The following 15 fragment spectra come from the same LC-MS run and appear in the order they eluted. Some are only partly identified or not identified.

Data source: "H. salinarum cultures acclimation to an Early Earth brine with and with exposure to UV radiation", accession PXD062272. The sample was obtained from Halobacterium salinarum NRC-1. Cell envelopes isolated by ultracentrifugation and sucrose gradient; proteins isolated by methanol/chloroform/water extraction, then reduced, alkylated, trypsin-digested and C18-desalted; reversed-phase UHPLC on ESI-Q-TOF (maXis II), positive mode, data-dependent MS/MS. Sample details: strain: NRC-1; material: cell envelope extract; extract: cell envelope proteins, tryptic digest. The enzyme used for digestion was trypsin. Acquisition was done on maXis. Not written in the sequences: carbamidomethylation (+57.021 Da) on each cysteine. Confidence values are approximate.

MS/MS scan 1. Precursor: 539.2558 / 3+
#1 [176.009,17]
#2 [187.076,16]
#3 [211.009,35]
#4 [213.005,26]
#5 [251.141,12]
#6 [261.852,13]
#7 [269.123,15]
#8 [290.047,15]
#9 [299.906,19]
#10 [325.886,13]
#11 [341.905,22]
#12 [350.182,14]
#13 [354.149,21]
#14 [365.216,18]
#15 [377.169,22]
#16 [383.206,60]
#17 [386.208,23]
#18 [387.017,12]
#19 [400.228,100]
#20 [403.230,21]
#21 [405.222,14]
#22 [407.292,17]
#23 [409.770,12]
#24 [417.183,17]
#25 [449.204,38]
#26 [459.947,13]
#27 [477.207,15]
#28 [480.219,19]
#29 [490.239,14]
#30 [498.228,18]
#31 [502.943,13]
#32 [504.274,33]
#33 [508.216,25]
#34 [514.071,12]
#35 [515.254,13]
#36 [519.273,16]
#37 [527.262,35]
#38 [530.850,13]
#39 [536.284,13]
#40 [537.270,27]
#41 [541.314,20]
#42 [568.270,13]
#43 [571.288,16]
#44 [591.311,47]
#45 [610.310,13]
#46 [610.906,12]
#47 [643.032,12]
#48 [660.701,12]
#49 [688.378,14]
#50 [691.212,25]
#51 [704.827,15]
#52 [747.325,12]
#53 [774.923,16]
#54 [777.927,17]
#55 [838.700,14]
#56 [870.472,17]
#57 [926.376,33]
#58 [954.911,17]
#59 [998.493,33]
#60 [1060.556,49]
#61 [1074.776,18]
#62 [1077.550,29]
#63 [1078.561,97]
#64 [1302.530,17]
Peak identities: y3 = 403.230, y4 = 504.274, y5 = 591.311, b9 = 926.376, y3-NH3 = 386.208, y9-H2O²⁺ = 480.219, b5-H2O = 508.216
Peptide call: ATSEHIDDGVSTVER
Confidence in the match: 90%
Elemental formula: C65H106N20O28
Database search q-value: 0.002
Protein match: Transducer protein Htr6 (htr6, B0R461)

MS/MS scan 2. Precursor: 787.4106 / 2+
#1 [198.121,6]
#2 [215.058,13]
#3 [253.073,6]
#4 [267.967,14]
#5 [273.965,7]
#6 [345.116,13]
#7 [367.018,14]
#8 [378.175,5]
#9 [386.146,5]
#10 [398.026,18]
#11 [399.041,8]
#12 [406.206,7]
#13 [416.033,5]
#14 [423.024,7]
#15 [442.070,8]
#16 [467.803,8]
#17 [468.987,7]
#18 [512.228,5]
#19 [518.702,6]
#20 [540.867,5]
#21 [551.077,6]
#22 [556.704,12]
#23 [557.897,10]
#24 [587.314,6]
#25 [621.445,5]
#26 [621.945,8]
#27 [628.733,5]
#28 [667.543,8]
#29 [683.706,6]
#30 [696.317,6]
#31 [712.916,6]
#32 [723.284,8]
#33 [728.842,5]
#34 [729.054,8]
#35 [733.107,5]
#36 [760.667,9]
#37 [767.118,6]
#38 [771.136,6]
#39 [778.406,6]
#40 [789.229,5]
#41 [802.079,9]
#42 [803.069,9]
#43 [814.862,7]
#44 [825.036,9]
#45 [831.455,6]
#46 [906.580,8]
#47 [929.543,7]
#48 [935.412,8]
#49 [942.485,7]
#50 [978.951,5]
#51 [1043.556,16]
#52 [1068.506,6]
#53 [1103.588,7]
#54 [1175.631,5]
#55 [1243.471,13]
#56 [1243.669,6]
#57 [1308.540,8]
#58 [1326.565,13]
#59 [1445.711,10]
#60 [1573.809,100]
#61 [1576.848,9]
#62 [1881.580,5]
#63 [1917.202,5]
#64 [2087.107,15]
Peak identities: y9 = 942.485, y10 = 1043.556, y12 = 1243.669, y14 = 1445.711, b12²⁺ = 587.314, b2-H2O = 198.121, precursor-H2O²⁺ = 778.406
Peptide call: KSDSLTAGVSVQPER
Confidence in the match: 90%
Elemental formula: C65H112N20O25
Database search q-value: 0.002
Protein match: CARDB domain-containing protein (VNG_1475C, Q9HPT8)

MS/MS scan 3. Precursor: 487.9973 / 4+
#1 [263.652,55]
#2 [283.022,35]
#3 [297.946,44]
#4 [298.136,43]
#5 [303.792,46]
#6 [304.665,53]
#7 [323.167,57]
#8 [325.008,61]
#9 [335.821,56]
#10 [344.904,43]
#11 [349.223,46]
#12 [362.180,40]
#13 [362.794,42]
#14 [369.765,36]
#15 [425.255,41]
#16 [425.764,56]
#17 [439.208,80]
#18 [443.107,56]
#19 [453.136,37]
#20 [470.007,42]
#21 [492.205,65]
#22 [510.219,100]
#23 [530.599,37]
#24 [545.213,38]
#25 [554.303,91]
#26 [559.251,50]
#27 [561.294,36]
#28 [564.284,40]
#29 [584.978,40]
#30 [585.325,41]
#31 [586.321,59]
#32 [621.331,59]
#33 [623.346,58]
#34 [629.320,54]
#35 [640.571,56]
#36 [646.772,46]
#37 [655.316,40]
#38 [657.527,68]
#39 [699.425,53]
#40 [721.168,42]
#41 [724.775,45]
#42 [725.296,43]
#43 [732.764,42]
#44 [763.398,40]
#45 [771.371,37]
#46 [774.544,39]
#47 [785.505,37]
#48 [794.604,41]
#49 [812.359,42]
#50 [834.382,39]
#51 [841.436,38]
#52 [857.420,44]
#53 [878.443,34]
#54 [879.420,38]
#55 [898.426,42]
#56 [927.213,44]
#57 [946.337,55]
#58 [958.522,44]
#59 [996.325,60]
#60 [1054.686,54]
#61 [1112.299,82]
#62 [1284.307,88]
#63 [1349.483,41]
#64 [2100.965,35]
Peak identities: y8³⁺ = 323.167, y14³⁺ = 530.599, b6 = 554.303, y7-H2O = 878.443, y7-NH3 = 879.420
Peptide call: GSSKPPAEDIAQDVLEHR
Confidence in the match: 60%
Other contenders: other, 40%

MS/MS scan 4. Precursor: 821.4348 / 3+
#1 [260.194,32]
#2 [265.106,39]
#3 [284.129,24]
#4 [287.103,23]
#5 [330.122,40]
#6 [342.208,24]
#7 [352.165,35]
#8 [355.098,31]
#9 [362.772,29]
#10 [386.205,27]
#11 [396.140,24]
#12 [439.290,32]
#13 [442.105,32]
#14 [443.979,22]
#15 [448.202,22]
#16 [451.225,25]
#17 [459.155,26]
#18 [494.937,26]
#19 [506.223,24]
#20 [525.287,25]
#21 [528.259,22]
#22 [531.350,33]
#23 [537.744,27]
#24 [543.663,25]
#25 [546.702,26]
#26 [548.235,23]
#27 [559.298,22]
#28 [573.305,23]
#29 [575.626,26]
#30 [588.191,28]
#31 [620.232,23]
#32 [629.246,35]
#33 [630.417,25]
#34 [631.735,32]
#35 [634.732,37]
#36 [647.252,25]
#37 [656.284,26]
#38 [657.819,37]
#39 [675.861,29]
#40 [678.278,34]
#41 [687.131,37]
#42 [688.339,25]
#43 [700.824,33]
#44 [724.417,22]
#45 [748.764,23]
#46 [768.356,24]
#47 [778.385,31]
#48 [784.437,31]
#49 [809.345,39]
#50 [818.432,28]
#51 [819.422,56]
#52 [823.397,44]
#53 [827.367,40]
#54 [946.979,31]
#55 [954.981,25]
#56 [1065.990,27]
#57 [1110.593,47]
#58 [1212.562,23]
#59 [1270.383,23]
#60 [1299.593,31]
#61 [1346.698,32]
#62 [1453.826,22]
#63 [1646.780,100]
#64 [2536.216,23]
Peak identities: y11²⁺ = 675.861, y16²⁺ = 954.981, b12 = 1346.698
Peptide call: LVVLEESDVQPHVERPEAFLR
Confidence in the match: 60%
Other contenders: other, 40%

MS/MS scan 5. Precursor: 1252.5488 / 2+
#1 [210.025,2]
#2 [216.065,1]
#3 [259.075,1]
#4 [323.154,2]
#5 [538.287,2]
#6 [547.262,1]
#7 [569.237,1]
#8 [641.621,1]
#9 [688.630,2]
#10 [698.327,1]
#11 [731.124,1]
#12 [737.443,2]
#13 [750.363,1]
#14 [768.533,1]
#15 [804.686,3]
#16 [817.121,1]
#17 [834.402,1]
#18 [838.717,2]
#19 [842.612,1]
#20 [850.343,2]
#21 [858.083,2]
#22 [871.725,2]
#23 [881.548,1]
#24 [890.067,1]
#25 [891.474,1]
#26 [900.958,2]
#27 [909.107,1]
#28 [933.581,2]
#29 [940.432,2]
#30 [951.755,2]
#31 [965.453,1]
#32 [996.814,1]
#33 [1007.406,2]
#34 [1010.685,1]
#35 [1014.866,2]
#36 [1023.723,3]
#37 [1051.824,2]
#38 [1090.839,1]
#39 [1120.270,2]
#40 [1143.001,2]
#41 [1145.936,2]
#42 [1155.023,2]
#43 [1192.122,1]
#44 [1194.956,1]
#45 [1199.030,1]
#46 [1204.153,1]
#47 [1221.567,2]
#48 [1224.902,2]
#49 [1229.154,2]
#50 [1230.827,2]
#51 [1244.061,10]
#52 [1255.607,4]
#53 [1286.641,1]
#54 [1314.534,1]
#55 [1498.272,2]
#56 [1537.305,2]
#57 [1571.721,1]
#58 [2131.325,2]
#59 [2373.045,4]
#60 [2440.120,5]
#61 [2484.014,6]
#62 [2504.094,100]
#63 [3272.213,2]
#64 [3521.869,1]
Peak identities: b6 = 698.327, precursor-NH3²⁺ = 1244.061, precursor = 2504.094
Peptide call: EGVQFHGDYGEM(ox)TADDVVYSIR
Confidence in the match: 60%
Other contenders: other, 40%

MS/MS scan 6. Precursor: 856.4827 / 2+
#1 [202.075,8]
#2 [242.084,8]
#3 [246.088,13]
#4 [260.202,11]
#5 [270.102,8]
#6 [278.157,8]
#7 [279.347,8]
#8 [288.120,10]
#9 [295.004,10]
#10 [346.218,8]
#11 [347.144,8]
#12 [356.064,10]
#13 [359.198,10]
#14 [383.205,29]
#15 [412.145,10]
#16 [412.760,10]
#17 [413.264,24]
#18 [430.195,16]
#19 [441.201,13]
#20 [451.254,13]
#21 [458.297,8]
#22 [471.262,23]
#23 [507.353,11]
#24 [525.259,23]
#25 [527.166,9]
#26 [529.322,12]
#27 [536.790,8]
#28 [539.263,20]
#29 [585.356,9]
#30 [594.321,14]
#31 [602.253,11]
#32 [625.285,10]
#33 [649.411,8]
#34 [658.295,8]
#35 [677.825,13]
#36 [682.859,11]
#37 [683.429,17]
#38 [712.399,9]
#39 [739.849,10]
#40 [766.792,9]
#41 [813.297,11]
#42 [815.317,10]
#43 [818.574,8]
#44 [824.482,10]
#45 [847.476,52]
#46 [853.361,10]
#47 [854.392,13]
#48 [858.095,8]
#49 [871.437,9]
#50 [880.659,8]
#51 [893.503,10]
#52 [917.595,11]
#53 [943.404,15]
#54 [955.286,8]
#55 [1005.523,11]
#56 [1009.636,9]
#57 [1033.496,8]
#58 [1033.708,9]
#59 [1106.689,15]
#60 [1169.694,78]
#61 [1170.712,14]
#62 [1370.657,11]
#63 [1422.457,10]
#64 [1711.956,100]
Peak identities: y2 = 260.202, y4 = 458.297, y11 = 1169.694, y11²⁺ = 585.356, b6-H2O = 525.259, precursor-CH4SO²⁺ = 824.482, precursor-H2O²⁺ = 847.476, precursor = 1711.956
Peptide call: AIGETAPLIM(ox)IGAPTIK
Confidence in the match: 60%
Other contenders: other, 40%

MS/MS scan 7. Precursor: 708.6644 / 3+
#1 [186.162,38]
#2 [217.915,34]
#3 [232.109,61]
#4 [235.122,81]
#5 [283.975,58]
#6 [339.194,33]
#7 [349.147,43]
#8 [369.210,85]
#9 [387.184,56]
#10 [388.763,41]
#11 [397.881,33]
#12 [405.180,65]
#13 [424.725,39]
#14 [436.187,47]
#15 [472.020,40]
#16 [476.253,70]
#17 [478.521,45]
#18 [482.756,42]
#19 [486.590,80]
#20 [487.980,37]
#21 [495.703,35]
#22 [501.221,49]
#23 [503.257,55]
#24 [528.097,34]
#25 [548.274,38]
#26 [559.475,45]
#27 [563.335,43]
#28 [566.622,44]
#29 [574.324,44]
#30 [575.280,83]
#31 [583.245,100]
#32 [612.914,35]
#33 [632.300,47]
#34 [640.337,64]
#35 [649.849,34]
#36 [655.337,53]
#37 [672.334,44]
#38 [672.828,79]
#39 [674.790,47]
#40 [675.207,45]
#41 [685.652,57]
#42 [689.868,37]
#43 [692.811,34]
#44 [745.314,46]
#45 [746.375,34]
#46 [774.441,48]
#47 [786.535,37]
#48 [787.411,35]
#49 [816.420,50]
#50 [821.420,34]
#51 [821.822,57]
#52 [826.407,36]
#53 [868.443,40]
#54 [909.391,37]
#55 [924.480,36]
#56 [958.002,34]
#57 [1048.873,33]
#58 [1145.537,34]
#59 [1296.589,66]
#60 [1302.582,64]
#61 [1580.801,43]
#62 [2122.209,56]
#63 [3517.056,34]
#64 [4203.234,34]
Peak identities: y3 = 405.180, y5 = 575.280, y6 = 632.300, y8 = 816.420, b12 = 1145.537, y4-NH3 = 501.221
Peptide call: ATDDAPATVGM(ox)VYALGGLDDR
Confidence in the match: 90%
Elemental formula: C89H142N24O34S
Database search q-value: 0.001
Protein match: Chemotactic signal transduction systemperiplasmic substrate-binding protein (VNG_0794G, A0A510N6W3)

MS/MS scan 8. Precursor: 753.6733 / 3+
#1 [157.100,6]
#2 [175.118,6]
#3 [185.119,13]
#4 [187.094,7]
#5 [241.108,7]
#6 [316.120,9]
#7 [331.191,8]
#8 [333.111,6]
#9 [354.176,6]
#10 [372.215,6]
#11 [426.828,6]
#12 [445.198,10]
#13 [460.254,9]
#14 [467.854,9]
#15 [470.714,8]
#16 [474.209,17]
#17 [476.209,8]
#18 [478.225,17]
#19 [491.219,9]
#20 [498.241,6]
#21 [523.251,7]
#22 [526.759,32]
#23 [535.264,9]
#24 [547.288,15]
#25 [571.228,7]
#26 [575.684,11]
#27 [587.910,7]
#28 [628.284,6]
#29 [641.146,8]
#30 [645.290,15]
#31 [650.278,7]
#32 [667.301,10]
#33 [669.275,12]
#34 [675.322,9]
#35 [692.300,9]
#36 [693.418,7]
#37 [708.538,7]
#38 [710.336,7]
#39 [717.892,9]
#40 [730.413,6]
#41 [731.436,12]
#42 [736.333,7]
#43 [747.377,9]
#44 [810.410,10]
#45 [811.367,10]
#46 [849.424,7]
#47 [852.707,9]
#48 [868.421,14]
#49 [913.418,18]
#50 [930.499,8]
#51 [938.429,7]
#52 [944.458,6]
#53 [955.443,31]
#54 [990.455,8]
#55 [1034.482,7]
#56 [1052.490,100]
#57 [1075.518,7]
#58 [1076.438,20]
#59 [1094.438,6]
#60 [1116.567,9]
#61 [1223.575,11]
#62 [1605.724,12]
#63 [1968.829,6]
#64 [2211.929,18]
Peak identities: y1 = 175.118, y4 = 460.254, y5 = 547.288, y6 = 710.336, y8 = 868.421, y9 = 955.443, y9²⁺ = 478.225, y10 = 1052.490, y10²⁺ = 526.759, b6 = 692.300, b10 = 1094.438, y9-NH3 = 938.429, y10-H2O = 1034.482, b10-H2O = 1076.438
Peptide call: EAASWFADDTIPSGTYSGIDR
Confidence in the match: 90%
Elemental formula: C99H143N25O36
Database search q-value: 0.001
Protein match: Immunogenic protein (imp, Q9HRU5)

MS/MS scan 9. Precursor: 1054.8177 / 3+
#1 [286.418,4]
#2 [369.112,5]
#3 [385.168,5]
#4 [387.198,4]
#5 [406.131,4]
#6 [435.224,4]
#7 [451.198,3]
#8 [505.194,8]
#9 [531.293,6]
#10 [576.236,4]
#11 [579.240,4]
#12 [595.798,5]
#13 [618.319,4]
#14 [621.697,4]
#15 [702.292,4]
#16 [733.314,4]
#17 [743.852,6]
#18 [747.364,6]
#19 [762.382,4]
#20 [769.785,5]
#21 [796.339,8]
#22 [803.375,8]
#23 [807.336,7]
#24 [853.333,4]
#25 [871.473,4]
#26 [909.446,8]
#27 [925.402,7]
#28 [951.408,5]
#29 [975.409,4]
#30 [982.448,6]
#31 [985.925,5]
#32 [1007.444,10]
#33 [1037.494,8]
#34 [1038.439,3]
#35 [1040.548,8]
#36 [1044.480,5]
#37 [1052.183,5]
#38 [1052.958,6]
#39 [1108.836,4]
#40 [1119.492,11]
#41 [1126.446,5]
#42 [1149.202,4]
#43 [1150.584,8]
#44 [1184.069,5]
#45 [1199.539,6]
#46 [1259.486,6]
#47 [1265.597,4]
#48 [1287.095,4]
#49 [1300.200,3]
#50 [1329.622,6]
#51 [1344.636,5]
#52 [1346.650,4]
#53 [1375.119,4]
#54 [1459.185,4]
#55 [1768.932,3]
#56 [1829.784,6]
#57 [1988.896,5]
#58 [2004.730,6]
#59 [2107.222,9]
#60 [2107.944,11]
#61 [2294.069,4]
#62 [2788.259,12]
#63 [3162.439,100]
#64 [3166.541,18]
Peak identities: y4 = 531.293, y5 = 618.319, y7 = 909.446, y8 = 1037.494, y9 = 1150.584, y19²⁺ = 1184.069, y20²⁺ = 1265.597, y22²⁺ = 1329.622, b4 = 505.194, b5 = 576.236, b8 = 853.333, b18-H2O = 2107.944, precursor = 3162.439
Peptide call: VM(ox)EEAGYGPDNKYELNWLQYQSPTWK
Confidence in the match: 90%
Elemental formula: C144H204N34O45S
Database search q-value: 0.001

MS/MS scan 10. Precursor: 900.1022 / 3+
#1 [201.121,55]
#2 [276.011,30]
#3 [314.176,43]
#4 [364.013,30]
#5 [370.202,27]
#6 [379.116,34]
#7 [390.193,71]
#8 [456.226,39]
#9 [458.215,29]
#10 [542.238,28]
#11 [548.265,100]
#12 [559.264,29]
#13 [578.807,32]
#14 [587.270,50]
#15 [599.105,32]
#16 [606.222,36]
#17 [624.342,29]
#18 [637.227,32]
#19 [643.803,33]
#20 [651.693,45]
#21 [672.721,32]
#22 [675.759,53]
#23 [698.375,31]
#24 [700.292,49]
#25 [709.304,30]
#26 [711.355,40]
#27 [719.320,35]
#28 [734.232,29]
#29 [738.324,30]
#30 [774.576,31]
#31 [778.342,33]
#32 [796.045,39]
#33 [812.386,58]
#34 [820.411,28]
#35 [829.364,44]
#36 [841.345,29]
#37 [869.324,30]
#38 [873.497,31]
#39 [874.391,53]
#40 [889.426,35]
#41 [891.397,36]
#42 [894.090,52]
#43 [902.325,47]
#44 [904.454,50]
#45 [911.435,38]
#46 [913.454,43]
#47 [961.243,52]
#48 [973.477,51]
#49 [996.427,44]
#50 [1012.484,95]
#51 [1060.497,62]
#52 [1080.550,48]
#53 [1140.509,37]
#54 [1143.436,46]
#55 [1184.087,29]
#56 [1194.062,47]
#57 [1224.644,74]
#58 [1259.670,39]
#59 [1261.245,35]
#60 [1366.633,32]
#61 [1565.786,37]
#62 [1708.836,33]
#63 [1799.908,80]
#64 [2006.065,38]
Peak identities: y4 = 390.193, y6 = 548.265, y8 = 874.391, y9 = 973.477, y10 = 1060.497, b2 = 201.121, b9 = 1012.484, b11 = 1224.644, b16-NH3 = 1708.836, precursor-H2O³⁺ = 894.090
Peptide call: SLLPETDQQIVIGDESVYYSAEGGK
Confidence in the match: 90%
Elemental formula: C118H184N28O44
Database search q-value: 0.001
Protein match: PQQ repeat protein (VNG_6297C, Q9HHP3)

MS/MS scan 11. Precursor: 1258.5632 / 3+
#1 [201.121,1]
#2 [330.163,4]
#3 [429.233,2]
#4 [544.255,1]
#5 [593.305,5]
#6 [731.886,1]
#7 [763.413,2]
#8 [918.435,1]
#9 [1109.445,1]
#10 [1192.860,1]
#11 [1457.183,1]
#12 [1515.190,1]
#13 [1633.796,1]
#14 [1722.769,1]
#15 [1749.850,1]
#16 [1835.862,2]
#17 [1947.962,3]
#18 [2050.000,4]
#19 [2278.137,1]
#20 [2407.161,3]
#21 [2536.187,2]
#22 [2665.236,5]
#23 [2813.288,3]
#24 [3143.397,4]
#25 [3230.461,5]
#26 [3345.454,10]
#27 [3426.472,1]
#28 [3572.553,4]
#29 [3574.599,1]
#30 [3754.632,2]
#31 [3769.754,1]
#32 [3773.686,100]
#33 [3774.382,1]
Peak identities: y5 = 593.305, y7 = 763.413, y16 = 1633.796, y18 = 1835.862, y18²⁺ = 918.435, y20 = 2050.000, y22 = 2278.137, y23 = 2407.161, y24 = 2536.187, y25 = 2665.236, y27²⁺ = 1457.183, y29 = 3143.397, y30 = 3230.461, y31 = 3345.454, y32²⁺ = 1722.769, b2 = 201.121, b3 = 330.163, b4 = 429.233, b5 = 544.255, b10 = 1109.445, y32-H2O = 3426.472, precursor = 3773.686
Peptide call: SIEVDSDDTFEEEDITLSDGDKGGDDILGLPGTYR
Confidence in the match: 90%
Elemental formula: C159H245N39O67
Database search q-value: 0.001
Protein match: Cell surface glycoprotein (csg, P0DME1)

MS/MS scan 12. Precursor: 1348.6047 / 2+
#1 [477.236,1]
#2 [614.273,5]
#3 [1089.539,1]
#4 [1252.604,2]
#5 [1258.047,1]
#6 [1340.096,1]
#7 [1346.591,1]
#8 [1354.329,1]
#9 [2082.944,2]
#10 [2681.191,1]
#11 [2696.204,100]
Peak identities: y5 = 477.236, y11 = 1089.539, y12 = 1252.604, y20 = 2082.944, b7 = 614.273, precursor-NH3²⁺ = 1340.096, precursor = 2696.204
Peptide call: VGVGDADPDTSDDTVYGDVLDLASGSR
Confidence in the match: 60%
Other contenders: other, 40%

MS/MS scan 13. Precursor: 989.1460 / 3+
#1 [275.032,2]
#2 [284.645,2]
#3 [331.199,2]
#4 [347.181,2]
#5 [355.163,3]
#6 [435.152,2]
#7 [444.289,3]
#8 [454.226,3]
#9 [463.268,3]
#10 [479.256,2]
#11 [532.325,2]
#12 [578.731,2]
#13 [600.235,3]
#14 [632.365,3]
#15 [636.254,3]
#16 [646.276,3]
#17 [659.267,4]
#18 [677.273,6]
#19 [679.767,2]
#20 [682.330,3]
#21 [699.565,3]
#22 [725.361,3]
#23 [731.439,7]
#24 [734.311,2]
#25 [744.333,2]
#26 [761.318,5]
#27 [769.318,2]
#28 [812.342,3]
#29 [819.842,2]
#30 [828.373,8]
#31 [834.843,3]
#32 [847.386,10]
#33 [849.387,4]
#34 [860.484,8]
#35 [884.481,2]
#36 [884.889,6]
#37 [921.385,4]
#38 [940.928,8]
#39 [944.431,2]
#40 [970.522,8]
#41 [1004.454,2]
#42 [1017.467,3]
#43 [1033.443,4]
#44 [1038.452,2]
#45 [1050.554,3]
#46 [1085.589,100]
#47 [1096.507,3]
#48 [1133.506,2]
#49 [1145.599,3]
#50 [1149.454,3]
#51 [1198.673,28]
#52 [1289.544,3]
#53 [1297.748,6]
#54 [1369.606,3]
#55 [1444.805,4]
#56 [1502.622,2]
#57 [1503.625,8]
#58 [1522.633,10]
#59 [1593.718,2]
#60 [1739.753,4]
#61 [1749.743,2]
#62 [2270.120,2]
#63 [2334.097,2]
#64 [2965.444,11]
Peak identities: y4 = 444.289, y6 = 632.365, y7 = 731.439, y8 = 860.484, y10 = 1085.589, y11 = 1198.673, y12 = 1297.748, y13 = 1444.805, b4 = 435.152, b6 = 677.273, b7 = 734.311, b8 = 847.386, b10 = 1033.443, b22 = 2334.097, y9-H2O = 970.522, b6-H2O = 659.267, b15-H2O = 1503.625, b17-H2O = 1749.743, precursor = 2965.444, PQEV internal = 454.226
Peptide call: GM(ox)ETLEGIGEGESNTFVLPQEVTSLVGR
Confidence in the match: 90%
Elemental formula: C126H205N33O47S
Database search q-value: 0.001
Protein match: Bifunctional short chain isoprenyl diphosphate synthase (ids, Q9HSA8)

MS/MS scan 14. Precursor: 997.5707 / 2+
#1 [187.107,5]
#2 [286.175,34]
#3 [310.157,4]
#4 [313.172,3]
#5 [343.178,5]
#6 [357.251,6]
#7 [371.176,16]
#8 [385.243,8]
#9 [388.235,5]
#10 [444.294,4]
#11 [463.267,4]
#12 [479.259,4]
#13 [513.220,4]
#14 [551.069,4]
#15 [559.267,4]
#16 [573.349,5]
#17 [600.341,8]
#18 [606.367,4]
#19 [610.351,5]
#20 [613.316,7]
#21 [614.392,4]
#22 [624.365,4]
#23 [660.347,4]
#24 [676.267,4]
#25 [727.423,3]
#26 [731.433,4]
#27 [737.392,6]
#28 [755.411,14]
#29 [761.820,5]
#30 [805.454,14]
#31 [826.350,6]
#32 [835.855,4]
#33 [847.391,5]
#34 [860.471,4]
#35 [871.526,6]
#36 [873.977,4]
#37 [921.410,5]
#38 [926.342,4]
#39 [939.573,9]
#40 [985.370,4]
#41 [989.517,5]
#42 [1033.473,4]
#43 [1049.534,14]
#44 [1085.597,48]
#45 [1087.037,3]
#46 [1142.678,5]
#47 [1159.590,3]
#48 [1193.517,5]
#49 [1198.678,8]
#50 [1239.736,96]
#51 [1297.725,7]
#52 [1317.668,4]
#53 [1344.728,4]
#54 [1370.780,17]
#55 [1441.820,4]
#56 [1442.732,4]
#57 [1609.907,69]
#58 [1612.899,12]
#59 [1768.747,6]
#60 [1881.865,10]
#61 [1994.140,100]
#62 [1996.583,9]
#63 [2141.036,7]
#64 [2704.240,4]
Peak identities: y4 = 388.235, y6 = 614.392, y9 = 871.526, y12 = 1142.678, y13 = 1239.736, y14 = 1370.780, y15 = 1441.820, y17 = 1609.907, y17²⁺ = 805.454, b2 = 187.107, b3 = 286.175, b4 = 385.243, b7 = 624.365, b8 = 755.411, b7-H2O = 606.367, b8-H2O = 737.392, a4 = 357.251, precursor = 1994.140, PAAM internal = 371.176
Peptide call: SVVVPAAMPGTITGVILGVGR
Confidence in the match: 99%
Elemental formula: C89H156N24O25S
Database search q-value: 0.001
Protein match: Phosphate transport system permease protein PstA (pstA1, Q9HML7)

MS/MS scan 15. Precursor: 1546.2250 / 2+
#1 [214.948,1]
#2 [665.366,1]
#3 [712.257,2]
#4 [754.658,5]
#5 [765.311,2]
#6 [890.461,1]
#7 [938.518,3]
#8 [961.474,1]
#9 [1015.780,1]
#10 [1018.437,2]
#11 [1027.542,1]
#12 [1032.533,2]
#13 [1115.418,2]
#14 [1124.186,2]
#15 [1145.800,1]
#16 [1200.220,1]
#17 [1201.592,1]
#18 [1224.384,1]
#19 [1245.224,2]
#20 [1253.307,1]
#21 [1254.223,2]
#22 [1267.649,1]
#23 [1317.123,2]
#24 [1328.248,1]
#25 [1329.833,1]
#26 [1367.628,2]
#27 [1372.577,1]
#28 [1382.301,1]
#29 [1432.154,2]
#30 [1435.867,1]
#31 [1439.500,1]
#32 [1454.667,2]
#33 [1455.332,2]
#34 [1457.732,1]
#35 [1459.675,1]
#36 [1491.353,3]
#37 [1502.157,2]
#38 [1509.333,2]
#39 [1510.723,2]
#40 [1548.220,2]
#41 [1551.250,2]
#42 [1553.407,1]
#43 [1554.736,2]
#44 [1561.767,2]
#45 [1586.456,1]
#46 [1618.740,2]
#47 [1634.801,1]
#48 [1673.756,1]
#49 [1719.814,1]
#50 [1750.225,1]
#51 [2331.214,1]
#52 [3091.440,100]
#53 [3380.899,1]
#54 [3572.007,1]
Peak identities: y8 = 890.461, y10 = 1032.533, y15 = 1561.767, y17 = 1719.814, y26²⁺ = 1317.123, b14 = 1459.675, y14-NH3 = 1457.732, precursor = 3091.440
Peptide call: TELDSAADDVQQVSASAEEIAATIDDLASR
Confidence in the match: 60%
Other contenders: other, 40%